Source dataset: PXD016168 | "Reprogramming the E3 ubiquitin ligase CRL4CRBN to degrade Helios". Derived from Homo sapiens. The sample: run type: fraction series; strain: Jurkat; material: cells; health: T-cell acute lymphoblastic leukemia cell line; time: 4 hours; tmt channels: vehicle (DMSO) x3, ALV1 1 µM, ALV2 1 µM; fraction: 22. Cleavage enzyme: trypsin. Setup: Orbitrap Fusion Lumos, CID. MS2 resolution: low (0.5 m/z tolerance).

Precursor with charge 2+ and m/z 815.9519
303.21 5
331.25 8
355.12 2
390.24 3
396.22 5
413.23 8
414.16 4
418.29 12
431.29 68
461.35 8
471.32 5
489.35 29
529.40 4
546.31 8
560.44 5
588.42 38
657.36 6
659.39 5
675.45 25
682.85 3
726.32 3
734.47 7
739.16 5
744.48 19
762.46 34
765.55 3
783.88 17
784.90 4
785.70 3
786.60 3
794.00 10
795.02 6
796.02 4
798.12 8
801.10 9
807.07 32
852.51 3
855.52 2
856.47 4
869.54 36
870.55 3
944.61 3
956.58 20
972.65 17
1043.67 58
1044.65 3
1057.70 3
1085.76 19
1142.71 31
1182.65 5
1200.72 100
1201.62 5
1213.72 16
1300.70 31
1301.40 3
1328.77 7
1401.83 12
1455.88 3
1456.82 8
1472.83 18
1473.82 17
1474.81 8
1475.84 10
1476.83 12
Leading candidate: [TMT6plex]-TSAVSSPLLDQQR - very high
Mods: a TMT 6/10/11-plex tag on the N-terminus
Calculated mass: 1629.8889 Da
Intensity explained: 79%
Backbone bonds with an ion: 11 of 12
Source protein: Zinc finger CCCH domain-containing protein 13 (ZC3H13, Q5T200)
Location: 237-249
Organism: Homo sapiens
Residues the ladder does not order: P7-L8
Peak annotations:
303.21 5 ?
331.25 8 b(1)
355.12 2 ?
390.24 3 a(2)
396.22 5 ?
413.23 8 y(3)-H2O
414.16 4 ?
418.29 12 b(2)
431.29 68 y(3)
461.35 8 a(3)
471.32 5 b(3)-H2O
489.35 29 b(3)
529.40 4 ?
546.31 8 y(4)
560.44 5 a(4)
588.42 38 b(4)
657.36 6 b(5)-H2O
659.39 5 y(5)
675.45 25 b(5)
682.85 3 ?
726.32 3 ?
734.47 7 a(6)
739.16 5 ?
744.48 19 b(6)-H2O
762.46 34 b(6)
765.55 3 ?
783.88 17 ?
784.90 4 ?
785.70 3 ?
786.60 3 ?
794.00 10 ?
795.02 6 ?
796.02 4 ?
798.12 8 ?
801.10 9 ?
807.07 32 p-H2O²⁺
852.51 3 y(7)-NH3
855.52 2 ?
856.47 4 ?
869.54 36 y(7)
870.55 3 y(7) isotope
944.61 3 a(8)
956.58 20 y(8)
972.65 17 b(8)
1043.67 58 y(9)
1044.65 3 y(9) isotope
1057.70 3 a(9)
1085.76 19 b(9)
1142.71 31 y(10)
1182.65 5 b(10)-H2O
1200.72 100 b(10)
1201.62 5 b(10) isotope
1213.72 16 y(11)
1300.70 31 y(12)
1301.40 3 ?
1328.77 7 b(11)
1401.83 12 ?
1455.88 3 ?
1456.82 8 b(12)
1472.83 18 ?
1473.82 17 ?
1474.81 8 ?
1475.84 10 ?
1476.83 12 ?